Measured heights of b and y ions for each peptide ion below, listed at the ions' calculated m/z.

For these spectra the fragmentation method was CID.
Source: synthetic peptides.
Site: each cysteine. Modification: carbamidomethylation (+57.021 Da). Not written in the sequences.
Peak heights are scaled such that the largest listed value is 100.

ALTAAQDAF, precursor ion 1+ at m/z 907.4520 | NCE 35
357.213, 2 (b4)
428.250, 6 (b5)
480.209, 10 (y4)
551.246, 11 (y5)
556.309, 17 (b6)
622.283, 6 (y6)
671.336, 35 (b7)
723.331, 18 (y7)
742.373, 100 (b8)
836.415, 3 (y8)

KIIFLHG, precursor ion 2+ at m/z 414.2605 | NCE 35
213.098, 22 (y2)
242.186, 7 (b2)
251.673, 2 (b4 2+)
326.182, 7 (y3)
355.270, 8 (b3)
376.745, 54 (b6 2+)
473.251, 24 (y4)
502.339, 3 (b4)
586.335, 100 (y5)
615.423, 29 (b5)
699.419, 79 (y6)

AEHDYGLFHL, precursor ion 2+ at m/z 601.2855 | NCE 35
201.087, 1 (b2)
269.161, 7 (y2)
338.146, 4 (b3)
416.229, 5 (y3)
453.173, 7 (b4)
501.246, 73 (y8 2+)
529.313, 2 (y4)
535.738, 100 (b9 2+)
565.767, 4 (y9 2+)
586.335, 7 (y5)
616.236, 3 (b5)
673.258, 2 (b6)
749.398, 9 (y6)
786.342, 6 (b7)
864.425, 11 (y7)
933.410, 17 (b8)
1001.484, 4 (y8)
1070.469, 5 (b9)

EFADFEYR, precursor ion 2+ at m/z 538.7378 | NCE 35
175.119, 10 (y1)
277.118, 7 (b2)
338.182, 68 (y2)
348.155, 2 (b3)
365.164, 1 (y5 2+)
400.682, 15 (y6 2+)
463.182, 4 (b4)
467.225, 82 (y3)
474.217, 1 (y7 2+)
614.293, 100 (y4)
729.320, 42 (y5)
739.293, 2 (b6)
800.357, 22 (y6)